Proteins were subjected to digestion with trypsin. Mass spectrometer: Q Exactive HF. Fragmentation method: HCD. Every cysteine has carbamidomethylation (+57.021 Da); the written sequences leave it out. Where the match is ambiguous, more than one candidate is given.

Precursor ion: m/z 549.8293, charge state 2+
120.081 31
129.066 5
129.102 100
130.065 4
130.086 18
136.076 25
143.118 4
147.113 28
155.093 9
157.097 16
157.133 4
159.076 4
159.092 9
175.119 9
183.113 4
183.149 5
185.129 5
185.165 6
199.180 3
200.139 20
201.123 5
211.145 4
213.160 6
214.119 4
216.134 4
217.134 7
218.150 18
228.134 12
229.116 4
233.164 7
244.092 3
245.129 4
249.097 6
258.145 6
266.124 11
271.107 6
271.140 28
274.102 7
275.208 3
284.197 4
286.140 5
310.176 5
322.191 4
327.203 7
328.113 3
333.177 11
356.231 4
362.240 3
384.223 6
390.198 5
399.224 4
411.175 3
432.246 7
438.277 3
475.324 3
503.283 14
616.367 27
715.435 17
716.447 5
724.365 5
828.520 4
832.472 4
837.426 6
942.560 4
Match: GVNLVLAVDAK
Assignment confidence: very high
Other contenders: none
Molecular formula: C49H87N13O15
Theoretical neutral mass: 1097.6445 Da
Precursor mass error: -0.4 ppm
Intensity explained: 63%
Measured neutral mass: 1097.644 Da
Residues whose order the peaks leave open: G1-V2
Fragment ions: 129.102 -> a2, 147.113 -> y1, 271.140 -> b3, 616.367 -> y6, 200.139 -> y2-H2O, 130.086 -> y1-NH3, 218.150 -> y2, 715.435 -> y7, 157.097 -> b2, 503.283 -> y5, 228.134 -> int(NL), 333.177 -> y3, 432.246 -> y4, 327.203 -> int(VNL), 185.165 -> int(LV-CO), 384.223 -> b4, 213.160 -> int(LV), 185.129 -> int(LA), 286.140 -> int(AVD), 201.123 -> y2-NH3, 399.224 -> int(LAVD), 828.520 -> y8, 157.133 -> int(LA-CO), 942.560 -> y9, 284.197 -> int(VLA), 356.231 -> a4, 214.119 -> int(VN)